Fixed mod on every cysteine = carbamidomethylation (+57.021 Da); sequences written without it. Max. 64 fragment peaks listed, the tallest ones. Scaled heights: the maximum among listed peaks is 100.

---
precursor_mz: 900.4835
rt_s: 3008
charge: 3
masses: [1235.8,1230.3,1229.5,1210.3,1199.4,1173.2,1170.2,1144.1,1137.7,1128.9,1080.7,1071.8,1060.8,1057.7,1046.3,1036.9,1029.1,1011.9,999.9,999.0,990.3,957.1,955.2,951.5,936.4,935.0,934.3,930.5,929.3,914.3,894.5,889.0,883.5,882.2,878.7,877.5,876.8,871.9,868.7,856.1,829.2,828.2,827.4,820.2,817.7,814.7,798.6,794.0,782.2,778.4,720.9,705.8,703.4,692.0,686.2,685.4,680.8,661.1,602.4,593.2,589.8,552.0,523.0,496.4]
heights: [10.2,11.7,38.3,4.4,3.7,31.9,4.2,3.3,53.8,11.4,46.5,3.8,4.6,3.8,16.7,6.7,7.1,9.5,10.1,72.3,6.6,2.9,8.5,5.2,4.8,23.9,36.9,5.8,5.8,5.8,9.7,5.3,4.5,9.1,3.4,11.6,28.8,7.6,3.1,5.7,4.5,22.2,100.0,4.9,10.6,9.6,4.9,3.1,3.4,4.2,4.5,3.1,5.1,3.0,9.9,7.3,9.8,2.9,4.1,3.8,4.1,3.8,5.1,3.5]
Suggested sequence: QLLANYEDVPNNLIGAIVESNRTR
Reliability: strong
PTMs: none; Chemical formula: C116H191N35O39; Calculated mass: 2698.4038 Da; Error: +9.2 ppm; Bonds covered: 9 of 23; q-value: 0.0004; Protein match: UDP-glucose 6-dehydrogenase (C8U37_10235, A0A2T5IQ34); Position in protein: 261-284; Measured neutral mass: 2698.429 Da
Peak annotations: 827.4 y15²⁺ | 999.0 y18²⁺ | 1137.7 y20²⁺ | 1080.7 y19²⁺ | 1229.5 y22²⁺ | 934.3 y17²⁺ | 1173.2 y21²⁺ | 876.8 y16²⁺ | 828.2 b15²⁺ | 686.2 b12²⁺ or b6-NH3 | 894.5 precursor-H2O³⁺ | 685.4 b6-H2O | 703.4 b6

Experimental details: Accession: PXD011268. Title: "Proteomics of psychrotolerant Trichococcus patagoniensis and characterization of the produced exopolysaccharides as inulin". Sampled organism(s): Trichococcus patagoniensis. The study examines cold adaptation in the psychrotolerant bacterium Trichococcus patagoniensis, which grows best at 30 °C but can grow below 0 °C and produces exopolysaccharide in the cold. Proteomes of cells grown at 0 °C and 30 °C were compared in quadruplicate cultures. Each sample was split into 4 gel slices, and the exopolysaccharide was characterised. Conditions of this sample: strain: DSM 18806T; material: cells; treatment: growth at 30 °C; extract: French press lysate, in-gel tryptic digest; fraction: gel slice b. Proteins were subjected to digestion with trypsin. Spectra from LTQ Orbitrap, fragmentation method CID. Expect fragment mass errors of up to 0.5 m/z.